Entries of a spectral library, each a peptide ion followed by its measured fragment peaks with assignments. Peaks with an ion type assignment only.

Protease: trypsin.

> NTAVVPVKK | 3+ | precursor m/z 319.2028
* 129.102 80 = y1-H2O
* 130.086 25 = y1-NH3
* 143.118 20 = internal AV-CO
* 147.113 38 = y1
* 169.133 16 = internal VP-CO
* 171.113 20 = internal AV
* 171.149 30 = internal VV-CO
* 188.103 11 = a2
* 197.128 15 = internal VP
* 199.144 11 = internal VV
* 216.098 16 = b2
* 228.170 10 = internal VK
* 236.168 30 = y4²⁺
* 257.197 8 = y2-H2O
* 269.124 17 = b3-H2O
* 275.208 38 = y2
* 285.702 11 = y5²⁺
* 287.134 9 = b3
* 325.223 16 = internal PVK
* 374.276 11 = y3
* 471.329 100 = y4
* 570.397 21 = y5
Reliability: 0.99